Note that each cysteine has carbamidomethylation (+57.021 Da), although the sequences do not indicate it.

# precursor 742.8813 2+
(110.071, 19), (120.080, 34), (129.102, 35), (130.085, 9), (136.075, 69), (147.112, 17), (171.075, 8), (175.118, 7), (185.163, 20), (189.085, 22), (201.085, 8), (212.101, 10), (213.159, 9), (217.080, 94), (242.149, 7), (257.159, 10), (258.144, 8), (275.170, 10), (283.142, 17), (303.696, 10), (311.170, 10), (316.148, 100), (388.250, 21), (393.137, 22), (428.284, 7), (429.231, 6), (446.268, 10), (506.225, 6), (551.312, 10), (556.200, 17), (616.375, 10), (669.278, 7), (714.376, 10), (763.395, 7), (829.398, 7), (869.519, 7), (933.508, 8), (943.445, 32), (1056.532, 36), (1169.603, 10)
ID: TDVIINDYYLQK
Reliability: strong, 90%
Alternatives: n/a
Modified residues: none
Calculated mass: 1483.7559 Da
Precursor error: -5.3 ppm
Backbone bonds with an ion: 10 of 11
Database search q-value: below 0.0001
From protein: Transporter substrate-binding domain-containing protein (IGS65_002235, A0AAX1K3N5)
Protein positions: 189-200
Observed mass: 1483.748 Da
Ions assigned:
| m/z | ion |
|---|---|
| 129.102 | y1-H2O |
| 130.085 | y1-NH3 |
| 136.075 | Imm-Y |
| 147.112 | y1 |
| 185.163 | int. VI-CO |
| 189.085 | a2 |
| 213.159 | int. VI |
| 217.080 | b2 |
| 242.149 | int. LQ |
| 257.159 | y2-H2O |
| 258.144 | y2-NH3 |
| 275.170 | y2 |
| 316.148 | b3 |
| 388.250 | y3 |
| 393.137 | int. NDY |
| 429.231 | b4 |
| 551.312 | y4 |
| 556.200 | int. NDYY |
| 714.376 | y5 |
| 829.398 | y6 |
| 943.445 | y7 |
| 1056.532 | y8 |
| 1169.603 | y9 |

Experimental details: Source species: Streptococcus mutans serotype C. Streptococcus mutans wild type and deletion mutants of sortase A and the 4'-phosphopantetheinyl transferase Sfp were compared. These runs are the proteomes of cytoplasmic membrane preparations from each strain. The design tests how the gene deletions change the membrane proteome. Sample details: material: cytoplasmic membrane; medium: Terleckyj defined medium; genotype: srtA deletion. Enzymatic digestion was performed using trypsin. The mass spectrometer used for acquisition was Q Exactive HF.